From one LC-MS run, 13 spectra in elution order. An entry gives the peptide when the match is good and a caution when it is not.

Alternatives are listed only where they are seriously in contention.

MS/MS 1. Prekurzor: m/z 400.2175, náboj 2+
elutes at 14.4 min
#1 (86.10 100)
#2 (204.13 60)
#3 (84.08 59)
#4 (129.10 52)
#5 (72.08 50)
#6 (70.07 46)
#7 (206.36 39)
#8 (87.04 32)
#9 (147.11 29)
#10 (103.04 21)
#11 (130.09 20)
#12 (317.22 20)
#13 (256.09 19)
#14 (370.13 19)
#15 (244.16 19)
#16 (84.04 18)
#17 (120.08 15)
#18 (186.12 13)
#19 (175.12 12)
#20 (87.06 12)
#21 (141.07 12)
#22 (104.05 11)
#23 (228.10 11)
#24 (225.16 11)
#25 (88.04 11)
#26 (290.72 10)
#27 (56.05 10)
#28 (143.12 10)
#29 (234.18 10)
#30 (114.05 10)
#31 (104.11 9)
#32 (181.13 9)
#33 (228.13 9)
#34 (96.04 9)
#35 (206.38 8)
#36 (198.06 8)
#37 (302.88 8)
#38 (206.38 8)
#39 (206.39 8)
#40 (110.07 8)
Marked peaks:
ion	m/z
y1	147.11
y2	204.13
y3	317.22
b2	256.09
b3	370.13
y1-H2O	129.10
y1-NH3	130.09
y2-H2O	186.12
a1	114.05
a2	228.10
immonium K-NH3	84.08
immonium L/I	86.10
immonium N	87.06
immonium D	88.04
Ranking:
1. [+26.0157]-DNNLLGK - 0.90
Modifications: an acetaldehyde adduct on the N-terminus | Calculated monoisotopic mass: 798.4236 Da | Intensity explained: 51% | Order taken from the database: D1-N2

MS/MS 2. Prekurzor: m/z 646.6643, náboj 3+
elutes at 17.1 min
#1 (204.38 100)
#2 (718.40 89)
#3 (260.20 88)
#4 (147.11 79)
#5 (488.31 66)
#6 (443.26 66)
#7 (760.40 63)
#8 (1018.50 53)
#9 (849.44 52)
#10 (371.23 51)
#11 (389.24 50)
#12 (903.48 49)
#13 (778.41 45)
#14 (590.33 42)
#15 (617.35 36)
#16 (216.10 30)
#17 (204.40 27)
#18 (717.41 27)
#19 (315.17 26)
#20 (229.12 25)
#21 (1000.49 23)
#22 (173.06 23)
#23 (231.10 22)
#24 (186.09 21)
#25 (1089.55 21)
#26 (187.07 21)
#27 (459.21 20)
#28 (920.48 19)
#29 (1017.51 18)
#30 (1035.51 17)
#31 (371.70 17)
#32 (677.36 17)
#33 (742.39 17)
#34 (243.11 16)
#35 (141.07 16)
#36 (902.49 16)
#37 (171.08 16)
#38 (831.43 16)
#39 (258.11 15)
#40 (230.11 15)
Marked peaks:
ion	m/z
y1	147.11
y2	260.20
y3	389.24
y4	488.31
y5	617.35
y6	718.40
y8	903.48
y9	1018.50
y10	1089.55
b4	443.26
b5	590.33
b6	677.36
b7	778.41
b8	849.44
b9	920.48
b10	1035.51
y3-H2O	371.23
y9-H2O	1000.49
b7-H2O	760.40
b8-H2O	831.43
internal DG	173.06
internal GQ	186.09
internal AD	187.07
internal SQ	216.10
internal Q[+0.9840]V	229.12
internal QT	230.11
internal TQ[+0.9840]	231.10
internal AAD	258.11
internal SQV	315.17
internal TQ[+0.9840]VE	459.21
Ranking:
1. KSQVFSTAADGQTQ[+0.9840]VEIK - 0.95
Modifications: deamidation on Q14 | Calculated monoisotopic mass: 1936.9742 Da | Intensity explained: 81% | Order taken from the database: K1-V4, G11-Q12

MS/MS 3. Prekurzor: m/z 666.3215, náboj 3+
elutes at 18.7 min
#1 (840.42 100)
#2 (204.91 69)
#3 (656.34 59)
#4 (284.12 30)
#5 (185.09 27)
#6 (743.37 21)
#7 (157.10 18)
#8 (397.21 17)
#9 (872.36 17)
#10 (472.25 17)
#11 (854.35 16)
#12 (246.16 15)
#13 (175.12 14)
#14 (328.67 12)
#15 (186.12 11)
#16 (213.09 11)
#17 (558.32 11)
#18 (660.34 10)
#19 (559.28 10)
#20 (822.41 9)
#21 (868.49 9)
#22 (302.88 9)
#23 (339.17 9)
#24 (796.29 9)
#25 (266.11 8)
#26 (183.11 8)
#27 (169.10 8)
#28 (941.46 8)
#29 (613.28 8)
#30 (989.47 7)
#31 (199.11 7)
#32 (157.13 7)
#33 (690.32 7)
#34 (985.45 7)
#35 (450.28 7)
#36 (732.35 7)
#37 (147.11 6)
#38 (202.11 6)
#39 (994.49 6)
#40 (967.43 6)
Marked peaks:
ion	m/z
y1	175.12
y2	246.16
y4	472.25
y5	559.28
y6	656.34
y6++	328.67
y7	743.37
y8	840.42
y9	941.46
b2	213.09
b3	284.12
b4	397.21
b6	613.28
b9	872.36
b10	985.45
y8-H2O	822.41
y10-H2O	994.49
b3-H2O	266.11
b9-H2O	854.35
b10-H2O	967.43
a2	185.09
internal PA	169.10
internal TP	199.11
Ranking:
1. DPALDTN[+0.9840]GSLATPSPSPEAR - 0.90
Modifications: deamidation on N7 | Calculated monoisotopic mass: 1995.9385 Da | Intensity explained: 67% | Order taken from the database: D1-P2, D5-T6, N7-S9, P17-E18

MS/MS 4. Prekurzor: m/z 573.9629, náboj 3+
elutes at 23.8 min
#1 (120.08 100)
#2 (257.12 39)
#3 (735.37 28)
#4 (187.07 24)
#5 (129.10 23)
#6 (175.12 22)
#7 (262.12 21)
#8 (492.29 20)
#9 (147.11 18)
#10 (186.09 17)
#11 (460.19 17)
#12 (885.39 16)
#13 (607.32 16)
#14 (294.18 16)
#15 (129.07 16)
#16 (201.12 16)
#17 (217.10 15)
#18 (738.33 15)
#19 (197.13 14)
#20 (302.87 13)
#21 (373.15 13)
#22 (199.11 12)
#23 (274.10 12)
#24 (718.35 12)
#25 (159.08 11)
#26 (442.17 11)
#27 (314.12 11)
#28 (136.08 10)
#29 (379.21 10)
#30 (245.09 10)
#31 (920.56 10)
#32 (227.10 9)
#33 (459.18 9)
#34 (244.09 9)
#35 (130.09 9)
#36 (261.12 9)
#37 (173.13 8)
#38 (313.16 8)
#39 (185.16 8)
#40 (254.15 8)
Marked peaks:
ion	m/z
y1	175.12
y3	379.21
y4	492.29
y5	607.32
y6	735.37
b2	245.09
y6-NH3	718.35
immonium F	120.08
Ranking:
1. M[+15.9949]PK[+57.0215]VQQTVQDLFGR - 0.30
2. MP[+15.9949]K[+57.0215]VQQTVQDLFGR - 0.05
These differ only in where the modification sits.

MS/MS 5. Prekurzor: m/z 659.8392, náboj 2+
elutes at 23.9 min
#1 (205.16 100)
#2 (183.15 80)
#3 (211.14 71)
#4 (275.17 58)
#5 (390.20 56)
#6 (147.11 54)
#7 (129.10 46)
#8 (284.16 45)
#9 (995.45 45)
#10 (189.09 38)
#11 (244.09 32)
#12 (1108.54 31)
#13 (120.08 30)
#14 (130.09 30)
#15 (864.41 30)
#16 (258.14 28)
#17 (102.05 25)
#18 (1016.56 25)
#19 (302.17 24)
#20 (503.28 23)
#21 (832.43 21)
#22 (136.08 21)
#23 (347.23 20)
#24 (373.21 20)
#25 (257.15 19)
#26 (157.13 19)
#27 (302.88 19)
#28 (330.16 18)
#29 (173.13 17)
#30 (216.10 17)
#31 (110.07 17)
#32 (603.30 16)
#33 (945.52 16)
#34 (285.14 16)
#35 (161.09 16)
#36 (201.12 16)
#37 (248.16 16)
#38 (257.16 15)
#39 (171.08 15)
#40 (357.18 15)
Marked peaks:
ion	m/z
y1	147.11
y2	248.16
y3	347.23
y7	864.41
y8	995.45
y9	1108.54
y10++	603.30
b2	211.14
y1-H2O	129.10
y1-NH3	130.09
a2	183.15
internal Q[+0.9840]VT	330.16
immonium E	102.05
Ranking:
1. LPLMEC[+57.0215]VQ[+0.9840]VTK - 0.95
Modifications: carbamidomethylation on C6 and deamidation on Q8 | Calculated monoisotopic mass: 1317.6672 Da | Intensity explained: 39% | Order taken from the database: E5-Q8

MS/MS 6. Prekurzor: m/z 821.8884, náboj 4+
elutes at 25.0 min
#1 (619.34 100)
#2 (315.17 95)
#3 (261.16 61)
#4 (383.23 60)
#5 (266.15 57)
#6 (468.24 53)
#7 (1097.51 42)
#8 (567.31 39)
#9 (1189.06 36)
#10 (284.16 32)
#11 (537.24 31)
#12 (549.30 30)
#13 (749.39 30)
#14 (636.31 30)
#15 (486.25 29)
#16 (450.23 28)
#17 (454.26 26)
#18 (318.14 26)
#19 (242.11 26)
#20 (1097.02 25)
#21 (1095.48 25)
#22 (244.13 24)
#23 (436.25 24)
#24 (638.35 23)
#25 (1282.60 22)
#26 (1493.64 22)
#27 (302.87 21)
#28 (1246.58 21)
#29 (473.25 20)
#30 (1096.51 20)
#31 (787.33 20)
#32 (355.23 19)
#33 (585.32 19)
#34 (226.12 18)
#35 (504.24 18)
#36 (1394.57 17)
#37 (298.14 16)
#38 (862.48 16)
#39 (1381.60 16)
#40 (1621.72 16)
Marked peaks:
ion	m/z
y2	261.16
y5	504.24
y6++	318.14
y12	1394.57
y13	1493.64
y14	1621.72
y21++	1189.06
y22++	1246.58
b3	315.17
y2-NH3	244.13
b3-NH3	298.14
Ranking:
1. SQVFSTAADGQTQVEIKVC[+57.0215]QGEREMAGDNK with an M+1 precursor - 0.90
Modifications: carbamidomethylation on C19 | Calculated monoisotopic mass: 3282.5245 Da | Intensity explained: 28% | Order taken from the database: S1-V3, F4-A8, G10-I16, C19-E24, A26-D28, N29-K30

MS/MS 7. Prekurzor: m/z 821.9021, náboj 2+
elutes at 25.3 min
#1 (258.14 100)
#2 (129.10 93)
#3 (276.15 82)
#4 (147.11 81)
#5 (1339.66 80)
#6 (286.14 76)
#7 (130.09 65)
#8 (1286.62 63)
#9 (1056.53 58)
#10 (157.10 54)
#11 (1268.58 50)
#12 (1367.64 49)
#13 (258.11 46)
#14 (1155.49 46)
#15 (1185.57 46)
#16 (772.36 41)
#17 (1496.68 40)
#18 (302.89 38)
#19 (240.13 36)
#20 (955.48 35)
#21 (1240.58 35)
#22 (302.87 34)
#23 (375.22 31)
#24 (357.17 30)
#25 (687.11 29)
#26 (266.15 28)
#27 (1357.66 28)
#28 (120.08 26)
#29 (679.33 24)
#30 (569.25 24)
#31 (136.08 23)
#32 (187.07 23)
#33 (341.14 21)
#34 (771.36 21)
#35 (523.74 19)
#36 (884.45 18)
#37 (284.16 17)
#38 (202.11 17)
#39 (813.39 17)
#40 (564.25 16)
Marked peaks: no ion series assigned
Ranking: none found

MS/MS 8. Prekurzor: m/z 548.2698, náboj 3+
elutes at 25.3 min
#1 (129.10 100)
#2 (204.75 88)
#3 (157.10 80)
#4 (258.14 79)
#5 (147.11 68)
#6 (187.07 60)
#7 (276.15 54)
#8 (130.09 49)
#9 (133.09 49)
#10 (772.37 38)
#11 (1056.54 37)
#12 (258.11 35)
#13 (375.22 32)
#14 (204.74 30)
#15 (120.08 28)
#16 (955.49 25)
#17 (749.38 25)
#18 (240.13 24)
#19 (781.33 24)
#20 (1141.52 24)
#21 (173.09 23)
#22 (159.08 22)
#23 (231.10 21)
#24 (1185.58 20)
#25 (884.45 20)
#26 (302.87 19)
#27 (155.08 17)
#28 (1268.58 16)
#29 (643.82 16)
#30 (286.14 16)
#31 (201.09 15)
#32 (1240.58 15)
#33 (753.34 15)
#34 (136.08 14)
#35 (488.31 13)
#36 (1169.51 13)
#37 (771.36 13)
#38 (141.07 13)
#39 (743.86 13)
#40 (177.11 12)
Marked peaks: no ion series assigned
Ranking: no reliable match

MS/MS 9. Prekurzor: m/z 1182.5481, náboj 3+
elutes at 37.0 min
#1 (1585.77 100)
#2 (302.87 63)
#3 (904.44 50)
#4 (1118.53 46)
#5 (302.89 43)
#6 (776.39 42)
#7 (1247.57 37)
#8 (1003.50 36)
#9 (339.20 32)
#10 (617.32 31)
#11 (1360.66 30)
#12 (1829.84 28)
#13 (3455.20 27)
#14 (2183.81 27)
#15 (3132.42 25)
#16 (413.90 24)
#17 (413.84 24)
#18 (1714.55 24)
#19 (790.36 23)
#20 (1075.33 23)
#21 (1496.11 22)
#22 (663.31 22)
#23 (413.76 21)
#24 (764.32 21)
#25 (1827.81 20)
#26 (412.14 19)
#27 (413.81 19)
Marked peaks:
ion	m/z
y5	617.32
y8	904.44
y9	1003.50
y10	1118.53
y11	1247.57
y12	1360.66
y14	1585.77
b6	663.31
b7	776.39
b15	1829.84
internal PQI	339.20
Ranking:
1. DIAEPHIPC[+57.0215]LM[+15.9949]PEYFEPQIEDVSEAALEER with an M+2 precursor - 0.65
2. DIAEPHIP[+15.9949]C[+57.0215]LMPEYFEPQIEDVSEAALEER with an M+2 precursor - 0.15
3. DIAEPHIPC[+57.0215]LMP[+15.9949]EYFEPQIEDVSEAALEER with an M+2 precursor - 0.15
These differ only in where the modification sits.

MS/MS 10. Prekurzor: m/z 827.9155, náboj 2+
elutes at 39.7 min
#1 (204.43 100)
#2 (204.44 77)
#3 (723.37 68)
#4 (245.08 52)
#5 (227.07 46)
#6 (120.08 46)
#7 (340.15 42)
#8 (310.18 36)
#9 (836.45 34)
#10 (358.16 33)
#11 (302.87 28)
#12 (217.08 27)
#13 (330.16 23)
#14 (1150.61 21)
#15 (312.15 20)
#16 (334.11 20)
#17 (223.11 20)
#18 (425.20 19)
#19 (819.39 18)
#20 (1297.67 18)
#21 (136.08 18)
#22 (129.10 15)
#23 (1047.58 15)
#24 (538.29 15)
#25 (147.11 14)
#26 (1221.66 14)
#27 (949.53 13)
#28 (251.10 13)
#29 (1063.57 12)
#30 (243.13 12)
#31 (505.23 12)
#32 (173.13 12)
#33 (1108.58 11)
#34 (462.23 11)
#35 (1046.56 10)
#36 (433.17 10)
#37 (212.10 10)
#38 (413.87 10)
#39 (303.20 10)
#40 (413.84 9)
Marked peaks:
ion	m/z
y1	147.11
y2	310.18
y3	425.20
y4	538.29
y6	723.37
y7	836.45
y8	949.53
y9	1063.57
y10	1150.61
y11	1297.67
b2	245.08
b3	358.16
b4	505.23
b7	819.39
y1-H2O	129.10
y9-NH3	1046.56
b2-H2O	227.07
b3-H2O	340.15
a2	217.08
a3	330.16
internal IFSN	462.23
immonium F	120.08
immonium Y	136.08
Ranking:
1. [+42.0106]-DSIFSNLIGQLDYK - 0.85
Modifications: acetylation on the N-terminus | Calculated monoisotopic mass: 1653.8250 Da | Intensity explained: 61% | Order taken from the database: D1-S2, G9-Q10

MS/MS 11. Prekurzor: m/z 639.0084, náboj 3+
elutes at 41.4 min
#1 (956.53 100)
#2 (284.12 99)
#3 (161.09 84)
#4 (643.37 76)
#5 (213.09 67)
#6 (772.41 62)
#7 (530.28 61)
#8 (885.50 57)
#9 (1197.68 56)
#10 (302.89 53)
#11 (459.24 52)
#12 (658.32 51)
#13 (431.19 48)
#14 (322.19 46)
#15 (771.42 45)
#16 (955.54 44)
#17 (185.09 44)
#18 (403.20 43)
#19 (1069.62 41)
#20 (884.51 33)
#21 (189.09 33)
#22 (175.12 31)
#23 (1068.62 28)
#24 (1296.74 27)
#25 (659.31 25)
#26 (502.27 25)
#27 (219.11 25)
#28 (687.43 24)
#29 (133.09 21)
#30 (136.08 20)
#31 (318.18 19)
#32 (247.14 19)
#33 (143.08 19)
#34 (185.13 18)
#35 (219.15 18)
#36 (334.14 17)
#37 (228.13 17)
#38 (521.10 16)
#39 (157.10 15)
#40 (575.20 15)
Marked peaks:
ion	m/z
y1	175.12
y2	322.19
y3	459.24
y4	530.28
y5	643.37
y6	772.41
y7	885.50
y8	956.53
y9	1069.62
y10	1197.68
y11	1296.74
b2	189.09
a2	161.09
internal SP-CO	157.10
internal SP	185.09
internal IA	185.13
internal PD	213.09
internal AF	219.11
internal FV-CO	219.15
internal VQ	228.13
internal FV	247.14
internal PDA	284.12
internal AFV	318.18
internal DAF	334.14
internal PDAF	431.19
internal PDAFVQ	658.32
Ranking:
1. TSPDAFVQIALQ[+0.9840]LAHFR - 0.50
2. TSPDAFVQ[+0.9840]IALQLAHFR - 0.45
These differ only in where the modification sits.

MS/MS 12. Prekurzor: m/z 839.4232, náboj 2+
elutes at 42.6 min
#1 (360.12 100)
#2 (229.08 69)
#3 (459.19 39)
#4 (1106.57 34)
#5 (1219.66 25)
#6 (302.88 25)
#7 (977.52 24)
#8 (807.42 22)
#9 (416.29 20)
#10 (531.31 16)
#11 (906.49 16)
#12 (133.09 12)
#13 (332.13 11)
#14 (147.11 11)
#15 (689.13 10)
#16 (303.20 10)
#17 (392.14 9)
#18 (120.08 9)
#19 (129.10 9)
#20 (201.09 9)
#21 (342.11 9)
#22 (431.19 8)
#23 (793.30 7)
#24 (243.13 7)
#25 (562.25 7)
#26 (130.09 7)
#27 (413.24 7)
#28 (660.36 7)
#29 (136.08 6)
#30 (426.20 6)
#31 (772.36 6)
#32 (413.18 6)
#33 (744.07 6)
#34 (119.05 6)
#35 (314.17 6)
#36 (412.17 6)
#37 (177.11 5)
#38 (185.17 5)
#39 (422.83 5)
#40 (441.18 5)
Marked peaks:
ion	m/z
y1	147.11
y3	303.20
y4	416.29
y5	531.31
y6	660.36
y7	807.42
y8	906.49
y9	977.52
y10	1106.57
y11	1219.66
b2	229.08
b3	360.12
b4	459.19
b7	772.36
y1-H2O	129.10
y1-NH3	130.09
b3-H2O	342.11
b4-H2O	441.18
a2	201.09
a3	332.13
a4	431.19
internal IE	243.13
internal IEA	314.17
internal FED	392.14
internal VIEA	413.24
immonium F	120.08
Ranking:
1. [+42.0106]-ADMVIEAVFEDLGVK - 0.85
Modifications: acetylation on the N-terminus | Calculated monoisotopic mass: 1676.8331 Da | Intensity explained: 81% | Order taken from the database: A1-D2, G13-V14

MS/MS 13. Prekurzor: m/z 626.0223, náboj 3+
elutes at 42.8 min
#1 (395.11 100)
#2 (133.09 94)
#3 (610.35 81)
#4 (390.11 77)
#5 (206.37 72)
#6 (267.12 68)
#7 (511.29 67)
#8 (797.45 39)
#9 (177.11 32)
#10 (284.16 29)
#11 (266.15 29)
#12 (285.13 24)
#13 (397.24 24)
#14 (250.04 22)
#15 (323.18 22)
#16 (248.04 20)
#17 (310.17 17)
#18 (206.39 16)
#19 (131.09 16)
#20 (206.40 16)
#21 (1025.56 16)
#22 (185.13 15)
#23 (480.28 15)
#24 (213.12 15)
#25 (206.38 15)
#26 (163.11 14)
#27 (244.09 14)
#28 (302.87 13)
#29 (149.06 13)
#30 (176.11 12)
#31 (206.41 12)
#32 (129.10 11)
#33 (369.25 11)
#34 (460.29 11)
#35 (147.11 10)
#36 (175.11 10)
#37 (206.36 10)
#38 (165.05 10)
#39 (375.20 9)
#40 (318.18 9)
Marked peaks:
ion	m/z
y1	147.11
y2	310.17
y4	480.28
y7	797.45
y9	1025.56
b2	213.12
b3	284.16
b4	397.24
b5	511.29
b6	610.35
y1-H2O	129.10
b3-H2O	266.15
a2	185.13
a4	369.25
internal GLF	318.18
internal GLFG	375.20
Ranking:
1. [+26.0157]-VSALNVLQDLGLFGLYK - 0.90
Modifications: an acetaldehyde adduct on the N-terminus | Calculated monoisotopic mass: 1875.0506 Da | Intensity explained: 36% | Order taken from the database: V1-S2, L7-Q8, D9-L10, G11-F13, G14-L15

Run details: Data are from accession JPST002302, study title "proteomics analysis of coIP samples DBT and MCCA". The sample analysed here came from Mus musculus. Experimental condition: genotype: wild type; treatment: IgG control pull-down. Digestion protease: trypsin. These are HCD spectra acquired on Q Exactive.